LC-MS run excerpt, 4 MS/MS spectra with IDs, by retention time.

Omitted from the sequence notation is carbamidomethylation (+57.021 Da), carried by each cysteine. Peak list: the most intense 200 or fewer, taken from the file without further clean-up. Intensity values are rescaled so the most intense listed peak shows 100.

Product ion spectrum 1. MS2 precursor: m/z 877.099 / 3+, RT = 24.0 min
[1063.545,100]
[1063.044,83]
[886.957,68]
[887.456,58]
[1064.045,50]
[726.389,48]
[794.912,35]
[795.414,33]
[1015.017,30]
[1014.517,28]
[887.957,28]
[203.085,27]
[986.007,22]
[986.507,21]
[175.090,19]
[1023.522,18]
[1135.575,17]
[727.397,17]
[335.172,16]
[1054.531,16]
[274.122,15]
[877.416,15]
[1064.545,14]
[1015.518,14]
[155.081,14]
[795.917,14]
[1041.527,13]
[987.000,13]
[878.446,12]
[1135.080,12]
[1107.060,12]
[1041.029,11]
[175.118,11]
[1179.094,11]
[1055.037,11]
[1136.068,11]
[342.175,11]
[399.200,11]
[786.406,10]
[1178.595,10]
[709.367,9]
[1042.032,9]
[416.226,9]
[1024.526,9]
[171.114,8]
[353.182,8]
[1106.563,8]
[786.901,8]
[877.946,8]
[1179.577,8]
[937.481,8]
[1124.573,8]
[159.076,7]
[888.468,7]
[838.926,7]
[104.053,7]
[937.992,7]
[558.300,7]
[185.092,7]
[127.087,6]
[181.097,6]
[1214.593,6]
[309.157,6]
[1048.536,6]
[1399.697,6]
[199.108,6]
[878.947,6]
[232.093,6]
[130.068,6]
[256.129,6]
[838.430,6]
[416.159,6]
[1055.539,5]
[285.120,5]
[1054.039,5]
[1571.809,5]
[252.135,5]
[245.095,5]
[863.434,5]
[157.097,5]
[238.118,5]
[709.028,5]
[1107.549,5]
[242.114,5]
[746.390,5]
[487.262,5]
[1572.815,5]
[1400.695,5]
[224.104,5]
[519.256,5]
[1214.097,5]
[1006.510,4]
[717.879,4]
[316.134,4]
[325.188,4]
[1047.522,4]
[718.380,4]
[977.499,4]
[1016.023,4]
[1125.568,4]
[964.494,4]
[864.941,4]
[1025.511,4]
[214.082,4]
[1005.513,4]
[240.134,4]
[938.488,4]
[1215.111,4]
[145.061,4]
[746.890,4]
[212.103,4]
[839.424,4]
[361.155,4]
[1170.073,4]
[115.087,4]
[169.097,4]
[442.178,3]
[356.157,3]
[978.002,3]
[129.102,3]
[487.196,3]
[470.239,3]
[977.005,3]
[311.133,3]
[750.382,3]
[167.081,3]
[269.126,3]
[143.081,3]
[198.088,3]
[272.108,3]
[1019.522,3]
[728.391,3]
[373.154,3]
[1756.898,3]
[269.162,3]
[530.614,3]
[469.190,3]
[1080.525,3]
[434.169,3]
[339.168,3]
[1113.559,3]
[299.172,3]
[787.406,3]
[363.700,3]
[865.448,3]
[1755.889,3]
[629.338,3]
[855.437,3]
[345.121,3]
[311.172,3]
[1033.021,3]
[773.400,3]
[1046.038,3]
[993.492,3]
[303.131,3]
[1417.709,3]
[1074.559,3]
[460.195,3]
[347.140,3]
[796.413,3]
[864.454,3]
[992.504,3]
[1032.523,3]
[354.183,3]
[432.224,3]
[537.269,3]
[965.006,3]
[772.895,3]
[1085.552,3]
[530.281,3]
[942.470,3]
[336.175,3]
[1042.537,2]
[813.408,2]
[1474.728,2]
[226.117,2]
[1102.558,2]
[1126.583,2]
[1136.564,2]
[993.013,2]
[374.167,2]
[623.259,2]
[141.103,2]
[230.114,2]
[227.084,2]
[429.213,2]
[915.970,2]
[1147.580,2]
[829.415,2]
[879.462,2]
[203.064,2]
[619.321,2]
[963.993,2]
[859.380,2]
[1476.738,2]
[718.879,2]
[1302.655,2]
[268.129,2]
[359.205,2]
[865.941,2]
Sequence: MAASGSPGPTPSPGPGRTPAEPAAAGPSR
Match probability: 99%
Modified residues: none; Bond coverage: 23 of 28; Observed mass: 2628.275 Da; Residues the ladder does not order: M1-A2, P15-R17, P19-A20, P27-S28
Matched peaks: 175.118 y1, 359.205 y3, 416.226 y4, 487.262 y5, 558.300 y6, 629.338 y7, 726.389 y8, 363.700 y8 2+, 855.437 y9, 1023.522 y11, 1124.573 y12, 717.879 y15 2+, 746.390 y16 2+, 794.912 y17 2+, 838.430 y18 2+, 886.957 y19 2+, 937.481 y20 2+, 986.007 y21 2+, 1014.517 y22 2+, 1063.044 y23 2+, 1106.563 y24 2+, 1135.080 y25 2+, 1178.595 y26 2+, 1214.097 y27 2+, 203.085 b2, 274.122 b3, 361.155 b4, 342.175 y3-NH3, 399.200 y4-NH3, 470.239 y5-NH3, 709.367 y8-NH3, 1005.513 y11-H2O, 1417.709 y15-NH3, 1474.728 y16-NH3, 1571.809 y17-NH3, 786.406 y17-NH3 2+, 1755.889 y19-NH3, 977.005 y21-H2O 2+, 977.499 y21-NH3 2+, 1054.039 y23-H2O 2+, 1054.531 y23-NH3 2+, 1170.073 y26-NH3 2+, 487.196 b6-H2O, 175.090 a2, 115.087 internal AA-CO, 127.087 internal PG-CO, 141.103 internal PA-CO, 143.081 internal AA, 145.061 internal SG, 155.081 internal PG, 157.097 internal SP-CO, 159.076 internal AS, 167.081 internal SP-H2O, 169.097 internal PA, 171.114 internal PT-CO, 181.097 internal PT-H2O, 185.092 internal SP, 199.108 internal PT, 212.103 internal GPG, 214.082 internal SGS-H2O, 224.104 internal GSP-H2O, 226.117 internal AGP, 230.114 internal AAS, 232.093 internal SGS, 238.118 internal GPT-H2O, 240.134 internal PAA, 242.114 internal GSP, 252.135 internal PGP, 256.129 internal GPT, 303.131 internal ASGS, 309.157 internal PGPG, 311.172 internal PAAA, 339.168 internal SPGP, 353.182 internal PGPT, 537.269 internal PGPTPS, 104.053 Imm-M, 354.183 internal PGPT 13C, 718.380 y15 2+ 13C, 718.879 y15 2+ 13C2, 727.397 y8 13C, 746.890 y16 2+ 13C, 786.901 y17-NH3 2+ 13C, 787.406 y17-NH3 2+ 13C2, 795.414 y17 2+ 13C, 795.917 y17 2+ 13C2, 796.413 y17 2+ 13C3, 838.926 y18 2+ 13C, 839.424 y18 2+ 13C2, 887.456 y19 2+ 13C, 887.957 y19 2+ 13C2, 978.002 y21-NH3 2+ 13C, 986.507 y21 2+ 13C, 987.000 y21 2+ 13C2, 1006.510 y11-H2O 13C, 1015.017 y22 2+ 13C, 1015.518 y22 2+ 13C2, 1016.023 y22 2+ 13C3, 1024.526 y11 13C, 1055.037 y23-NH3 2+ 13C, 1055.539 y23-NH3 2+ 13C2, 1063.545 y23 2+ 13C, 1064.045 y23 2+ 13C2, 1064.545 y23 2+ 13C3, 1107.060 y24 2+ 13C, 1125.568 y12 13C, 1135.575 y25 2+ 13C, 1136.068 y25 2+ 13C2, 1136.564 y25 2+ 13C3, 1179.094 y26 2+ 13C, 1214.593 y27 2+ 13C, 1572.815 y17-NH3 13C, 1756.898 y19-NH3 13C

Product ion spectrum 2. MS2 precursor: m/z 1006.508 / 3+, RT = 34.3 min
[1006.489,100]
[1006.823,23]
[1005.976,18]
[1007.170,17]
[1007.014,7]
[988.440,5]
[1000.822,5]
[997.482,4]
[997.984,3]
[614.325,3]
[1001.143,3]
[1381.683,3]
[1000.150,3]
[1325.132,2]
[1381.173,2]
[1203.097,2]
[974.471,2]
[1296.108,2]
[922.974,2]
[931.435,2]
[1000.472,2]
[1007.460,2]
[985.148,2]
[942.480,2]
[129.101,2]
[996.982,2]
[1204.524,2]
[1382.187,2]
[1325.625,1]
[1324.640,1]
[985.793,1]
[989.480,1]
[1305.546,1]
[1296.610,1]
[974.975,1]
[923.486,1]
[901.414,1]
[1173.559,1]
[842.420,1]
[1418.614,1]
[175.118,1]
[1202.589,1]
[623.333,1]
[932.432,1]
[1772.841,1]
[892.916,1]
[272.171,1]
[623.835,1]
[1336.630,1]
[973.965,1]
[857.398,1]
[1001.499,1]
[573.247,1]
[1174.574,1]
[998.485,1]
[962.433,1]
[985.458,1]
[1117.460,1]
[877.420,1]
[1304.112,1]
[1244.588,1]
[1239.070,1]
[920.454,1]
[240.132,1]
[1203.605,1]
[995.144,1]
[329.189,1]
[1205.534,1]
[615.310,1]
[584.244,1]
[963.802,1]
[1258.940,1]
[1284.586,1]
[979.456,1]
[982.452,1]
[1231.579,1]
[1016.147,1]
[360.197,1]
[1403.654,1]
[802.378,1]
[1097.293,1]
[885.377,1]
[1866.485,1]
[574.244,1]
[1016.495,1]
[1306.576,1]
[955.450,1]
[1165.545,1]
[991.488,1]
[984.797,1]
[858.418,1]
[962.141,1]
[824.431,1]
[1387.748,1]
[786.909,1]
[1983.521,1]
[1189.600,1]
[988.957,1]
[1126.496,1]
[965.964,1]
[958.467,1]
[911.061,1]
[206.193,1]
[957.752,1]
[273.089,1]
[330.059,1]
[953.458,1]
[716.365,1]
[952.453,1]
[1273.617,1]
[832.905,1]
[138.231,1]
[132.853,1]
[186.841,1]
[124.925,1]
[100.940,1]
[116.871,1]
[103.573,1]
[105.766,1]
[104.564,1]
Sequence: KQLGPPGQARPDGGWALDASCQIPSTPGR
Match probability: 90%
Modified residues: only the fixed ones; Bond coverage: 10 of 28; Observed mass: 3016.502 Da; Residues the ladder does not order: P5-D12, G14-D18, A19-I23, P24-T26, P27-G28
Matched peaks: 175.118 y1, 329.189 y3, 614.325 y6, 1173.559 y11, 858.418 y16 2+, 1772.841 y17, 1296.108 y25 2+, 1324.640 y26 2+, 1381.173 y27 2+, 963.802 y28 3+, 623.333 b12 2+, 922.974 b18 2+, 1202.589 b23 2+, 997.482 y9-H2O, 1239.070 y24-NH3 2+, 240.132 b2-NH3, 1336.630 b26-NH3 2+, 1000.822 p-NH3 3+, 584.244 internal PDGGWA, 623.835 b12 2+ 13C, 998.485 y9-H2O 13C, 1203.097 b23 2+ 13C, 1203.605 b23 2+ 13C2, 1296.610 y25 2+ 13C, 1325.132 y26 2+ 13C, 1325.625 y26 2+ 13C2, 1381.683 y27 2+ 13C, 1382.187 y27 2+ 13C2

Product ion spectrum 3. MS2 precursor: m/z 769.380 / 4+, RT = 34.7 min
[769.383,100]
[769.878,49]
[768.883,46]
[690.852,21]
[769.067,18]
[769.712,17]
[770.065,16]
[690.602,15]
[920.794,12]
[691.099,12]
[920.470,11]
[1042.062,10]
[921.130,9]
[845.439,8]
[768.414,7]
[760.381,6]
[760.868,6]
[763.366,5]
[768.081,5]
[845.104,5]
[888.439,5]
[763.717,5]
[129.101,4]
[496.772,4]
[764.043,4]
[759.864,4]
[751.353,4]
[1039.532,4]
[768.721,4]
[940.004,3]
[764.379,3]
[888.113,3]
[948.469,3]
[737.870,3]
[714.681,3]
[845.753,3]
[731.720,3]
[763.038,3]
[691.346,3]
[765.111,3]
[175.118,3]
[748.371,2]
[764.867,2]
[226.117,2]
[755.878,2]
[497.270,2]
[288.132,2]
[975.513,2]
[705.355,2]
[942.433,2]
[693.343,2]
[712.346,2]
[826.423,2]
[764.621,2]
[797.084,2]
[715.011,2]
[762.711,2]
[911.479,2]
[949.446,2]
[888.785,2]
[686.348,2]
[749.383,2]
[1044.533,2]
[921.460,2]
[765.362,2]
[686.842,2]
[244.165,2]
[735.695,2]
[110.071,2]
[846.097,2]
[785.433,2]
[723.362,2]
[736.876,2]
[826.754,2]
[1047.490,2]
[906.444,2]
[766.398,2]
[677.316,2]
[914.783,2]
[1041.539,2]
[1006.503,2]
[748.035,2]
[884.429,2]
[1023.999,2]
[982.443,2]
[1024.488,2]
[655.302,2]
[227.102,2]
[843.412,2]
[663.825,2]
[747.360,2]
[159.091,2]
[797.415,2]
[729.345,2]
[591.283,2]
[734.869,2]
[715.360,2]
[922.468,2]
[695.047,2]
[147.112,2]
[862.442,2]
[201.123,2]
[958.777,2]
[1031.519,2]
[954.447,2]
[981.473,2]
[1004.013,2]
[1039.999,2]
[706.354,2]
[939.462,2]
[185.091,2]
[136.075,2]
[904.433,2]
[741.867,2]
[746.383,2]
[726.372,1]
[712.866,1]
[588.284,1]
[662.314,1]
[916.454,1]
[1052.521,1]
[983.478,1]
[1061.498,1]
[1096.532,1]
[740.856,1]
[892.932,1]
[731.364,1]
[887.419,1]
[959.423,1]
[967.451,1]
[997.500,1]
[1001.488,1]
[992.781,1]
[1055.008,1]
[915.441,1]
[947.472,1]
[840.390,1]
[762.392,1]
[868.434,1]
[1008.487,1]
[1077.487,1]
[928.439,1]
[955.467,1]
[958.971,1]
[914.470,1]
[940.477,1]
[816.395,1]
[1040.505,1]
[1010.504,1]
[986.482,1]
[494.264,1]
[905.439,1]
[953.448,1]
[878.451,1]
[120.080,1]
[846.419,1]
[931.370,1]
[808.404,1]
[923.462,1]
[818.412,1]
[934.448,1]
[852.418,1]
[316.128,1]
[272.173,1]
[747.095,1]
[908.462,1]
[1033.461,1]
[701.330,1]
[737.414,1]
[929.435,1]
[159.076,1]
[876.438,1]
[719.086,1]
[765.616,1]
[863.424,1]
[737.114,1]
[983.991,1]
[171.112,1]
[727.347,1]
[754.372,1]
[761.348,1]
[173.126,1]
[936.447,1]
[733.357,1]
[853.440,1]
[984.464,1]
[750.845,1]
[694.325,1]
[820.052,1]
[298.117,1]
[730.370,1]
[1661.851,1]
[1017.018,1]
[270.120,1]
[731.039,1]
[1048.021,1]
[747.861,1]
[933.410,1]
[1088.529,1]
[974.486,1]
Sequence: EWPEGSSPGLTEGNTGLVRDLRPAHQDR
Match probability: 90%
Modified residues: none; Bond coverage: 8 of 27; Observed mass: 3073.491 Da; Residues the ladder does not order: E1-W2, G5-S6, S7-R19, L21-R22, P23-D27
Matched peaks: 175.118 y1, 723.362 y6, 496.772 y8 2+, 797.084 y22 3+, 845.104 y24 3+, 888.113 y25 3+, 920.470 y26 3+, 690.602 y26 4+, 316.128 b2, 984.464 b19 2+, 705.355 y6-H2O, 862.442 y7-NH3, 975.513 y8-NH3, 958.971 y17-NH3 2+, 298.117 b2-H2O, 1033.461 b20-NH3 2+, 288.132 a2, 764.867 p-H2O 4+, 765.111 p-NH3 4+, 769.383 p 4+, 110.071 Imm-H, 159.091 Imm-W, 497.270 y8 2+ 13C, 690.852 y26 4+ 13C, 691.099 y26 4+ 13C2, 691.346 y26 4+ 13C3, 706.354 y6-H2O 13C, 765.362 p-NH3 4+ 13C, 765.616 p-NH3 4+ 13C2, 797.415 y22 3+ 13C, 845.439 y24 3+ 13C

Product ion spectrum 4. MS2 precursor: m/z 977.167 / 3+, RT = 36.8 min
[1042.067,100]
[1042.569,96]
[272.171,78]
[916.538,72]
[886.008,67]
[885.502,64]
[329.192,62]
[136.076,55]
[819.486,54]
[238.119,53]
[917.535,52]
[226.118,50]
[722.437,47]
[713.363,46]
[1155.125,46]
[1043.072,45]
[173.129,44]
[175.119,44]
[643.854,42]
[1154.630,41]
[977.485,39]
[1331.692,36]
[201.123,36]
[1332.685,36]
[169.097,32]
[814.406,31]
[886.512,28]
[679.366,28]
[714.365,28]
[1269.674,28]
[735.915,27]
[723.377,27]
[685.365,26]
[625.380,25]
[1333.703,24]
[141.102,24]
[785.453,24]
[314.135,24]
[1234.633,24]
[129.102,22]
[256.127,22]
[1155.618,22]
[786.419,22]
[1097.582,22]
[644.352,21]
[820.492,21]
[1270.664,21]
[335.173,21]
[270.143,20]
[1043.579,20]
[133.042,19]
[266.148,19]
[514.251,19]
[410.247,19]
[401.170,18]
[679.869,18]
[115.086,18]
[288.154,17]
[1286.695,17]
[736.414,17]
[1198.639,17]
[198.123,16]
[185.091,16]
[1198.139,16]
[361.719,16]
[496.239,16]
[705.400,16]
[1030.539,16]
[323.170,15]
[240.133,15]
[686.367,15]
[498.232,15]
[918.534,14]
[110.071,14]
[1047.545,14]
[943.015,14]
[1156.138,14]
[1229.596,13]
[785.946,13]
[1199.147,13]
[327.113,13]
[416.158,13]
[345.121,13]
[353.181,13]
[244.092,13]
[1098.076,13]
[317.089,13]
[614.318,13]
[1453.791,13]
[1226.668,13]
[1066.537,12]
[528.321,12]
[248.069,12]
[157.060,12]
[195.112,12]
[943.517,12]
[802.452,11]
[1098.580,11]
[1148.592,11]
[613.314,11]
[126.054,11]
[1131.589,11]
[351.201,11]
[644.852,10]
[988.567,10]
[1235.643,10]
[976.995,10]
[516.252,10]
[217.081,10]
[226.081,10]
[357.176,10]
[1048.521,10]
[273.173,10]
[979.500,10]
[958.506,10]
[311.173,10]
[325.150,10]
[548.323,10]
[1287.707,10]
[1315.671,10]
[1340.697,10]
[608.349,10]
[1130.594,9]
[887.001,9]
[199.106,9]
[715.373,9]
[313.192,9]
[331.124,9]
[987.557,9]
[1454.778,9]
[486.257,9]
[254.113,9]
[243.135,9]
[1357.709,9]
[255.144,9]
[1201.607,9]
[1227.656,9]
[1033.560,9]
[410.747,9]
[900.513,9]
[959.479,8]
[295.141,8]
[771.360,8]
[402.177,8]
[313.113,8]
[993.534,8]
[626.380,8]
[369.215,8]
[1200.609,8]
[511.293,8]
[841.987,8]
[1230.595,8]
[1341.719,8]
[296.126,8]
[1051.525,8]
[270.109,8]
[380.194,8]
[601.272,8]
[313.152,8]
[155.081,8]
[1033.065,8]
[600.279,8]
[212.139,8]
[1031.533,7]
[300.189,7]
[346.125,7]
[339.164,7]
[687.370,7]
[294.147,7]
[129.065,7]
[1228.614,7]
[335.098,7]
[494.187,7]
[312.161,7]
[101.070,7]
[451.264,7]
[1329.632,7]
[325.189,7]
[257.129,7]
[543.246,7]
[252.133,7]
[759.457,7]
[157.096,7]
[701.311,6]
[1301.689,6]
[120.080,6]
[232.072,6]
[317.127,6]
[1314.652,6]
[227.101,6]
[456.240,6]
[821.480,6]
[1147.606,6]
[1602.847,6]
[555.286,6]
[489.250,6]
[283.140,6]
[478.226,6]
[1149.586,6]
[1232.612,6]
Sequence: SLSSCSPQPTDSLVLAPAAPARPAPEGPR
Match probability: 99%
Modified residues: only the fixed ones; Bond coverage: 18 of 28; Observed mass: 2928.479 Da; Residues the ladder does not order: S1-L2, S4-C5, P7-Q8, P17-R22, P23-A24, P25-E26
Matched peaks: 175.119 y1, 272.171 y2, 329.192 y3, 555.286 y5, 723.377 y7, 1286.695 y13, 643.854 y13 2+, 679.366 y14 2+, 735.915 y15 2+, 785.453 y16 2+, 841.987 y17 2+, 885.502 y18 2+, 943.015 y19 2+, 993.534 y20 2+, 1042.067 y21 2+, 1154.630 y23 2+, 1198.139 y24 2+, 201.123 b2, 288.154 b3, 255.144 y2-NH3, 1030.539 y10-NH3, 1269.674 y13-NH3, 1340.697 y14-NH3, 1453.791 y15-NH3, 1033.065 y21-H2O 2+, 1097.582 y22-NH3 2+, 270.143 b3-H2O, 357.176 b4-H2O, 173.129 a2, 240.133 internal APA, 266.148 internal PAP, 295.141 internal SPQ-H2O, 296.126 internal PTD-H2O, 300.189 internal SLV, 311.173 internal APAA, 313.152 internal SPQ, 314.135 internal PTD, 323.170 internal PQP, 327.113 internal CSP-H2O, 345.121 internal CSP, 401.170 internal PTDS, 514.251 internal PTDSL, 613.314 internal PTDSLV, 101.070 Imm-Q, 133.042 Imm-C(cam), 273.173 y2 13C, 402.177 internal PTDS 13C, 644.352 y13 2+ 13C, 644.852 y13 2+ 13C2, 679.869 y14 2+ 13C, 736.414 y15 2+ 13C, 886.008 y18 2+ 13C, 886.512 y18 2+ 13C2, 943.517 y19 2+ 13C, 1033.560 y21-H2O 2+ 13C, 1042.569 y21 2+ 13C, 1043.072 y21 2+ 13C2, 1043.579 y21 2+ 13C3, 1098.076 y22-NH3 2+ 13C, 1098.580 y22-NH3 2+ 13C2, 1155.125 y23 2+ 13C, 1155.618 y23 2+ 13C2, 1198.639 y24 2+ 13C, 1199.147 y24 2+ 13C2, 1287.707 y13 13C

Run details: Experimental condition: run type: standard. The fragmentation method was HCD. Origin: chemical peptide synthesis.